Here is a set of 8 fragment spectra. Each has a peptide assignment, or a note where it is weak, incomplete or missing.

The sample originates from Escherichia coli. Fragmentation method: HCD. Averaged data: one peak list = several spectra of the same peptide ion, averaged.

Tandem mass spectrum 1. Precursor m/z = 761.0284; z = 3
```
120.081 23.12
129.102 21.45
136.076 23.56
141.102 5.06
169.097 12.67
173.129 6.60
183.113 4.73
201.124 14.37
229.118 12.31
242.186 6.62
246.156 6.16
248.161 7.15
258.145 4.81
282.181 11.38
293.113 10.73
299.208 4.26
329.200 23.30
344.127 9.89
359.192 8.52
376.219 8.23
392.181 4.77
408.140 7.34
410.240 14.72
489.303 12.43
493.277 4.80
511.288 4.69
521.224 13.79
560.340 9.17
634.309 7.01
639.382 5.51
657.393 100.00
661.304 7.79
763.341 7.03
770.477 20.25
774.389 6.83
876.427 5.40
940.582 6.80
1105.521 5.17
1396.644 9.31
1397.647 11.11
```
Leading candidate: TNSPFLPFDC[Carbamidomethyl]SQIIWNDAR (60%)
Assignments:
```
120.081 23.12 (immonium F)
129.102 21.45 (unknown)
136.076 23.56 (unknown)
141.102 5.06 (unknown)
169.097 12.67 (unknown)
173.129 6.60 (unknown)
183.113 4.73 (unknown)
201.124 14.37 (unknown)
229.118 12.31 (y4-H2O++)
242.186 6.62 (unknown)
246.156 6.16 (y2)
248.161 7.15 (unknown)
258.145 4.81 (unknown)
282.181 11.38 (unknown)
293.113 10.73 (unknown)
299.208 4.26 (unknown)
329.200 23.30 (unknown)
344.127 9.89 (unknown)
359.192 8.52 (unknown)
376.219 8.23 (unknown)
392.181 4.77 (unknown)
408.140 7.34 (unknown)
410.240 14.72 (unknown)
489.303 12.43 (unknown)
493.277 4.80 (unknown)
511.288 4.69 (unknown)
521.224 13.79 (unknown)
560.340 9.17 (unknown)
634.309 7.01 (unknown)
639.382 5.51 (unknown)
657.393 100.00 (unknown)
661.304 7.79 (y5)
763.341 7.03 (unknown)
770.477 20.25 (unknown)
774.389 6.83 (y6)
876.427 5.40 (unknown)
940.582 6.80 (unknown)
1105.521 5.17 (unknown)
1396.644 9.31 (unknown)
1397.647 11.11 (unknown)
```

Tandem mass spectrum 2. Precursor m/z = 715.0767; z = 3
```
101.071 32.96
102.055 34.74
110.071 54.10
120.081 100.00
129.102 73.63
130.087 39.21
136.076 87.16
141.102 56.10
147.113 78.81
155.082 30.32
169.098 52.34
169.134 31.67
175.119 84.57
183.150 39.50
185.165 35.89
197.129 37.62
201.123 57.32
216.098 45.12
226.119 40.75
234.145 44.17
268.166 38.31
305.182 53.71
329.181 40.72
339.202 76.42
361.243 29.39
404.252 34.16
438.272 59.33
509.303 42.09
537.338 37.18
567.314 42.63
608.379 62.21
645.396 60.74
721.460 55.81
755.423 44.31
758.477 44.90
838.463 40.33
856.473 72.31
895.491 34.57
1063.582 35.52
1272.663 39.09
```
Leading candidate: TGLRPVMTLSSEIIGVQTLK (90%)
Mods: none
Share of listed intensity explained: 32%
Order taken from the database: T1-M7, L9-E12, G15-Q17, T18-L19
Assignments:
```
101.071 32.96 (immonium Q)
102.055 34.74 (immonium E)
110.071 54.10 (unknown)
120.081 100.00 (unknown)
129.102 73.63 (y1-H2O)
130.087 39.21 (y1-NH3)
136.076 87.16 (unknown)
141.102 56.10 (unknown)
147.113 78.81 (y1)
155.082 30.32 (unknown)
169.098 52.34 (unknown)
169.134 31.67 (unknown)
175.119 84.57 (unknown)
183.150 39.50 (unknown)
185.165 35.89 (unknown)
197.129 37.62 (unknown)
201.123 57.32 (unknown)
216.098 45.12 (unknown)
226.119 40.75 (unknown)
234.145 44.17 (unknown)
268.166 38.31 (unknown)
305.182 53.71 (unknown)
329.181 40.72 (int. VQT)
339.202 76.42 (unknown)
361.243 29.39 (y3)
404.252 34.16 (unknown)
438.272 59.33 (unknown)
509.303 42.09 (unknown)
537.338 37.18 (unknown)
567.314 42.63 (unknown)
608.379 62.21 (unknown)
645.396 60.74 (y6)
721.460 55.81 (unknown)
755.423 44.31 (b7)
758.477 44.90 (y7)
838.463 40.33 (b8-H2O)
856.473 72.31 (b8)
895.491 34.57 (unknown)
1063.582 35.52 (unknown)
1272.663 39.09 (b12)
```

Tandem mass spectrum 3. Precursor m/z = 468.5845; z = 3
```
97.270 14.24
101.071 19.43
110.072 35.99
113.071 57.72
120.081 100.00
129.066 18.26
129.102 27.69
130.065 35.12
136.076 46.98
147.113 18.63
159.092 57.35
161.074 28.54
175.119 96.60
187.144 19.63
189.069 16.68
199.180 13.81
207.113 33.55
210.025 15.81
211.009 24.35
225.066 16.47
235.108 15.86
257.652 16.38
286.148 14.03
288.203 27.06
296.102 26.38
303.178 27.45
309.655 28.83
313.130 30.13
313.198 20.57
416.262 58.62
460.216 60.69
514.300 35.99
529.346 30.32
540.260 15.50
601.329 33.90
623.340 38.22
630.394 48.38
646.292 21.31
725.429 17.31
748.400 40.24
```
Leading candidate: SRSEWQTLIQR (99%)
Mods: none
Share of listed intensity explained: 33%
Order taken from the database: S1-E4
Assignments:
```
97.270 14.24 (unknown)
101.071 19.43 (immonium Q)
110.072 35.99 (unknown)
113.071 57.72 (unknown)
120.081 100.00 (unknown)
129.066 18.26 (unknown)
129.102 27.69 (unknown)
130.065 35.12 (unknown)
136.076 46.98 (unknown)
147.113 18.63 (unknown)
159.092 57.35 (immonium W)
161.074 28.54 (unknown)
175.119 96.60 (y1)
187.144 19.63 (unknown)
189.069 16.68 (unknown)
199.180 13.81 (unknown)
207.113 33.55 (unknown)
210.025 15.81 (unknown)
211.009 24.35 (unknown)
225.066 16.47 (unknown)
235.108 15.86 (unknown)
257.652 16.38 (unknown)
286.148 14.03 (y2-NH3)
288.203 27.06 (unknown)
296.102 26.38 (unknown)
303.178 27.45 (y2)
309.655 28.83 (unknown)
313.130 30.13 (unknown)
313.198 20.57 (unknown)
416.262 58.62 (y3)
460.216 60.69 (b4)
514.300 35.99 (unknown)
529.346 30.32 (y4)
540.260 15.50 (unknown)
601.329 33.90 (unknown)
623.340 38.22 (unknown)
630.394 48.38 (y5)
646.292 21.31 (b5)
725.429 17.31 (unknown)
748.400 40.24 (unknown)
```

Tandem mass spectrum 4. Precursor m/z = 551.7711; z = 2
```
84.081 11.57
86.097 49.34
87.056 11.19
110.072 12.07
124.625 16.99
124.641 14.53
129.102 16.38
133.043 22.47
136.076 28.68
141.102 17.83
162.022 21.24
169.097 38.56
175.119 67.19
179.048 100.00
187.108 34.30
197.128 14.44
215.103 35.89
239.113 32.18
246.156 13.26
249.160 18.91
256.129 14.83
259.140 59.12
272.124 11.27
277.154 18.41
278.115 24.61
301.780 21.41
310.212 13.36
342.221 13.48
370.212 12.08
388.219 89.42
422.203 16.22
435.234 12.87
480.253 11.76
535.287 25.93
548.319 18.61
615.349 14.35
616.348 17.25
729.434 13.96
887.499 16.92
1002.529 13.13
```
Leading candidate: THPVIYNVC[Carbamidomethyl] (99%)
Mods: carbamidomethylation on C9
Share of listed intensity explained: 32%
Order taken from the database: T1-H2, P3-V4, Y6-N7
Assignments:
```
84.081 11.57 (unknown)
86.097 49.34 (immonium L/I)
87.056 11.19 (immonium N)
110.072 12.07 (immonium H)
124.625 16.99 (unknown)
124.641 14.53 (unknown)
129.102 16.38 (unknown)
133.043 22.47 (immonium C(cam))
136.076 28.68 (immonium Y)
141.102 17.83 (unknown)
162.022 21.24 (unknown)
169.097 38.56 (unknown)
175.119 67.19 (unknown)
179.048 100.00 (y1)
187.108 34.30 (unknown)
197.128 14.44 (unknown)
215.103 35.89 (unknown)
239.113 32.18 (b2)
246.156 13.26 (unknown)
249.160 18.91 (unknown)
256.129 14.83 (unknown)
259.140 59.12 (unknown)
272.124 11.27 (unknown)
277.154 18.41 (unknown)
278.115 24.61 (y2)
301.780 21.41 (unknown)
310.212 13.36 (int. PVI)
342.221 13.48 (unknown)
370.212 12.08 (unknown)
388.219 89.42 (unknown)
422.203 16.22 (unknown)
435.234 12.87 (b4)
480.253 11.76 (unknown)
535.287 25.93 (unknown)
548.319 18.61 (b5)
615.349 14.35 (unknown)
616.348 17.25 (unknown)
729.434 13.96 (unknown)
887.499 16.92 (unknown)
1002.529 13.13 (unknown)
```

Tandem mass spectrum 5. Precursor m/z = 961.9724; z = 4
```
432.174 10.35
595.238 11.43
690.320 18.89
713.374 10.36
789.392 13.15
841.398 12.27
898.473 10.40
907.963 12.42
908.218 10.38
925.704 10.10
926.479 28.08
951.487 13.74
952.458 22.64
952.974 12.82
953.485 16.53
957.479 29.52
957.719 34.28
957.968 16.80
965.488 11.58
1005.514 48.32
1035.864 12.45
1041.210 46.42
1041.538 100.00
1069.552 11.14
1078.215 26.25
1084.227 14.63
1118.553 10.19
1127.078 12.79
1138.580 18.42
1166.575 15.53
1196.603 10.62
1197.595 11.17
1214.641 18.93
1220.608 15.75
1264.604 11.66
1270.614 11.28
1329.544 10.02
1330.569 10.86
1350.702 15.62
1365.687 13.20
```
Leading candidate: TDNTYQPAKVWTWDKSAGGAFANIN[Deamidated]RPVSGPTHEK (25%); or TDNTYQPAKVWTWDKSAGGAFAN[Deamidated]INRPVSGPTHEK (20%); or TDN[Deamidated]TYQPAKVWTWDKSAGGAFANINRPVSGPTHEK (5%)
The doubt is over which residue is modified.
Assignments (top candidate):
```
432.174 10.35 (b4)
595.238 11.43 (b5)
690.320 18.89 (unknown)
713.374 10.36 (unknown)
789.392 13.15 (unknown)
841.398 12.27 (unknown)
898.473 10.40 (y17++)
907.963 12.42 (y33++++)
908.218 10.38 (y33++++ 13C)
925.704 10.10 (unknown)
926.479 28.08 (unknown)
951.487 13.74 (y9)
952.458 22.64 (b16-H2O++)
952.974 12.82 (b16-H2O++ 13C)
953.485 16.53 (y19-H2O++)
957.479 29.52 (precursor-H2O++++)
957.719 34.28 (precursor-NH3++++)
957.968 16.80 (precursor-NH3++++ 13C)
965.488 11.58 (unknown)
1005.514 48.32 (unknown)
1035.864 12.45 (unknown)
1041.210 46.42 (unknown)
1041.538 100.00 (y29+++)
1069.552 11.14 (unknown)
1078.215 26.25 (unknown)
1084.227 14.63 (y30+++)
1118.553 10.19 (b10)
1127.078 12.79 (unknown)
1138.580 18.42 (y31+++)
1166.575 15.53 (unknown)
1196.603 10.62 (unknown)
1197.595 11.17 (unknown)
1214.641 18.93 (unknown)
1220.608 15.75 (y23++)
1264.604 11.66 (unknown)
1270.614 11.28 (unknown)
1329.544 10.02 (unknown)
1330.569 10.86 (unknown)
1350.702 15.62 (unknown)
1365.687 13.20 (unknown)
```

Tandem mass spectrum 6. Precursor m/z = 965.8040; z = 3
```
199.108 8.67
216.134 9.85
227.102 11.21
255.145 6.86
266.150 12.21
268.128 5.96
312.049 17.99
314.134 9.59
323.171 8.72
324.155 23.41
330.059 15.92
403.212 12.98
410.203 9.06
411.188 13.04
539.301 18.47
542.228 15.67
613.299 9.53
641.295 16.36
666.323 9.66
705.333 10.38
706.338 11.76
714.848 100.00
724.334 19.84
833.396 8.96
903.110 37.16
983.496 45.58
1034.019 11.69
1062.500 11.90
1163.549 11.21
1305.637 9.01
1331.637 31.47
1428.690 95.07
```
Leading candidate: STPPESMVTPPAGSKPPATTQQSSQPMR (90%)
Mods: none
Share of listed intensity explained: 86%
Order taken from the database: S1-T2, P4-V8, P10-K15, P17-A18, T20-Q21, S23-Q25, P26-R28
Assignments:
```
199.108 8.67 (int. TP)
216.134 9.85 (int. SK)
227.102 11.21 (int. PE)
255.145 6.86 (unknown)
266.150 12.21 (int. PPA)
268.128 5.96 (b3-H2O)
312.049 17.99 (unknown)
314.134 9.59 (int. PES)
323.171 8.72 (int. PPAG)
324.155 23.41 (int. PPE)
330.059 15.92 (unknown)
403.212 12.98 (y3)
410.203 9.06 (int. PPAGS)
411.188 13.04 (int. PPES)
539.301 18.47 (unknown)
542.228 15.67 (int. PPESM)
613.299 9.53 (unknown)
641.295 16.36 (int. PPESMV)
666.323 9.66 (y12++)
705.333 10.38 (y6)
706.338 11.76 (y13-NH3++)
714.848 100.00 (y13++)
724.334 19.84 (unknown)
833.396 8.96 (y7)
903.110 37.16 (y26+++)
983.496 45.58 (y19++)
1034.019 11.69 (y20++)
1062.500 11.90 (y9)
1163.549 11.21 (y10)
1305.637 9.01 (y25++)
1331.637 31.47 (y12)
1428.690 95.07 (y13)
```

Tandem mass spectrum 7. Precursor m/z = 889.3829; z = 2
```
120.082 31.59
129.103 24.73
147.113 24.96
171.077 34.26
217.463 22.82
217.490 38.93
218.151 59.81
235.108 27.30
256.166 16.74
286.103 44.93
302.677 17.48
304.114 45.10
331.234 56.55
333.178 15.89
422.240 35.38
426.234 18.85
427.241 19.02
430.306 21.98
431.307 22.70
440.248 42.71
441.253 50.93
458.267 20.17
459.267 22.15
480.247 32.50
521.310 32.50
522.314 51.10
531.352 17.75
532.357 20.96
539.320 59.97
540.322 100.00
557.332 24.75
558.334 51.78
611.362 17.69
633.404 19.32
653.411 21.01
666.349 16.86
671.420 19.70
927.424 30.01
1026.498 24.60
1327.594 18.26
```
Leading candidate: STDFN[Deamidated]GEVC[Carbamidomethyl]TSVFDAK (99%)
Mods: deamidation on N5 and carbamidomethylation on C9
Share of listed intensity explained: 32%
Order taken from the database: S1-D3, N5-E7, C9-T10, S11-V12
Assignments:
```
120.082 31.59 (immonium F)
129.103 24.73 (y1-H2O)
147.113 24.96 (y1)
171.077 34.26 (b2-H2O)
217.463 22.82 (unknown)
217.490 38.93 (unknown)
218.151 59.81 (y2)
235.108 27.30 (unknown)
256.166 16.74 (unknown)
286.103 44.93 (b3-H2O)
302.677 17.48 (unknown)
304.114 45.10 (b3)
331.234 56.55 (unknown)
333.178 15.89 (y3)
422.240 35.38 (unknown)
426.234 18.85 (unknown)
427.241 19.02 (unknown)
430.306 21.98 (unknown)
431.307 22.70 (unknown)
440.248 42.71 (unknown)
441.253 50.93 (unknown)
458.267 20.17 (unknown)
459.267 22.15 (unknown)
480.247 32.50 (y4)
521.310 32.50 (unknown)
522.314 51.10 (unknown)
531.352 17.75 (unknown)
532.357 20.96 (unknown)
539.320 59.97 (unknown)
540.322 100.00 (unknown)
557.332 24.75 (unknown)
558.334 51.78 (unknown)
611.362 17.69 (unknown)
633.404 19.32 (unknown)
653.411 21.01 (unknown)
666.349 16.86 (y6)
671.420 19.70 (unknown)
927.424 30.01 (y8)
1026.498 24.60 (y9)
1327.594 18.26 (y12)
```

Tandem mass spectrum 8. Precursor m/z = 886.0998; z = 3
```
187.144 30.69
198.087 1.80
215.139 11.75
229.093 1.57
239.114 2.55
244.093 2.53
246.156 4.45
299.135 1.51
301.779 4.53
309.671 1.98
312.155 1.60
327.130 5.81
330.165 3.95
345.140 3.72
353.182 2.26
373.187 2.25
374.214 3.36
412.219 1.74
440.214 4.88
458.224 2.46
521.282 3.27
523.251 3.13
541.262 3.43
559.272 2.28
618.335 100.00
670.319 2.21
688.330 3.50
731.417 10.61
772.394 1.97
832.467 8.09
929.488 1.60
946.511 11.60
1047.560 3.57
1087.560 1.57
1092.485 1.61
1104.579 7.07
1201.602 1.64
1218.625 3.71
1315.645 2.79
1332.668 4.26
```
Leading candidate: TLDGATFSSETTLNNGTNTIPFQAR (99%)
Mods: none
Share of listed intensity explained: 90%
Order taken from the database: T1-L2, G4-A5, F7-L13, A24-R25
Assignments:
```
187.144 30.69 (a2)
198.087 1.80 (unknown)
215.139 11.75 (b2)
229.093 1.57 (int. NN)
239.114 2.55 (unknown)
244.093 2.53 (int. DGA)
246.156 4.45 (y2)
299.135 1.51 (unknown)
301.779 4.53 (unknown)
309.671 1.98 (y5++)
312.155 1.60 (b3-H2O)
327.130 5.81 (unknown)
330.165 3.95 (b3)
345.140 3.72 (int. DGAT)
353.182 2.26 (unknown)
373.187 2.25 (int. PFQ)
374.214 3.36 (y3)
412.219 1.74 (unknown)
440.214 4.88 (b5-H2O)
458.224 2.46 (b5)
521.282 3.27 (y4)
523.251 3.13 (unknown)
541.262 3.43 (b6-H2O)
559.272 2.28 (b6)
618.335 100.00 (y5)
670.319 2.21 (unknown)
688.330 3.50 (b7-H2O)
731.417 10.61 (y6)
772.394 1.97 (unknown)
832.467 8.09 (y7)
929.488 1.60 (y8-NH3)
946.511 11.60 (y8)
1047.560 3.57 (y9)
1087.560 1.57 (y10-NH3)
1092.485 1.61 (b11-H2O)
1104.579 7.07 (y10)
1201.602 1.64 (y11-NH3)
1218.625 3.71 (y11)
1315.645 2.79 (y12-NH3)
1332.668 4.26 (y12)
```